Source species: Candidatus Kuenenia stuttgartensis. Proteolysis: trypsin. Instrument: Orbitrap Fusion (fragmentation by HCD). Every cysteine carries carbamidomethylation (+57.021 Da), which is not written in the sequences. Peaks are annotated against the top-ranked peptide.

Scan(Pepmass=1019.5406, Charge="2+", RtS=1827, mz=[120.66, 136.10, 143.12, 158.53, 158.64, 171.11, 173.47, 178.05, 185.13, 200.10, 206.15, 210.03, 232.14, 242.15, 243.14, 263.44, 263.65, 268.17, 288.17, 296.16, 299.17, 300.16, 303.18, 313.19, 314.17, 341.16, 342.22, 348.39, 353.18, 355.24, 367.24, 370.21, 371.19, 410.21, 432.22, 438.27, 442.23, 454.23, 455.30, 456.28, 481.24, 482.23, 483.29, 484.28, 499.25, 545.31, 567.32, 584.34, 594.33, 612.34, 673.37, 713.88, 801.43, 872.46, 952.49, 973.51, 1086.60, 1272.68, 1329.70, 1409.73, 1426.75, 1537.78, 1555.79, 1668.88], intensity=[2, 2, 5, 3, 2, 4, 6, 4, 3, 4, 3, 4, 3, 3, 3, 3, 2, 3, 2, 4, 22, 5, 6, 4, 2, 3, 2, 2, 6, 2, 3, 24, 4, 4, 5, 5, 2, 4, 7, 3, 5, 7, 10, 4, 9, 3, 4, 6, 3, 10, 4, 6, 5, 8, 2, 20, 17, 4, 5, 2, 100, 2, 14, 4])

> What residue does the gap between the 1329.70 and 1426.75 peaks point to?
The two peaks differ by 97.05; this matches proline (P), residue mass 97.05.

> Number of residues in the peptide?
A total of 19 residues.

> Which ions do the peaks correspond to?
232.14: y2+
303.18: y3+
432.22: y4+
545.31: y5+
673.37: y6+
801.43: y7+
872.46: y8+
973.51: y9+
1086.60: y10+
1272.68: y11+
1329.70: y12+
1426.75: y13+
713.88: y13++
1555.79: y14+
1668.88: y15+
171.11: b2+
299.17: b3+
370.21: b4+
483.29: b5+
612.34: b6+
952.49: b9+
1409.73: y13-NH3+
1537.78: y14-H2O+
353.18: b4-NH3+
594.33: b6-H2O+
143.12: a2+
342.22: a4+
455.30: a5+
584.34: a6+
185.13: AL internal
200.10: QA internal
242.15: LQ internal
243.14: LE internal
296.16: ALE-H2O internal
313.19: LQA internal
314.17: ALE internal
341.16: PGW internal
371.19: QIE internal
442.23: QALE internal
499.25: QQIE internal

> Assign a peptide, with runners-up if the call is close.
* GLQALEPGWITAQQIEAGR: very high, 99%

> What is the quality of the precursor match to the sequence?
The calculated m/z equals 1019.5394; accordingly, the error equals +1.1 ppm.

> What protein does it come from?
Large ribosomal subunit protein uL16 (rplP, A0A2C9CHS5, Kuenenia stuttgartiensis), residues 34 to 52.

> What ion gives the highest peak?
Peak m/z 1426.75 -> y13+: the last 13 residues (PGWITAQQIEAGR), charge 1+.

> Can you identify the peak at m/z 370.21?
That peak, m/z 370.21, is b4+: the first 4 residues (GLQA), charge 1+.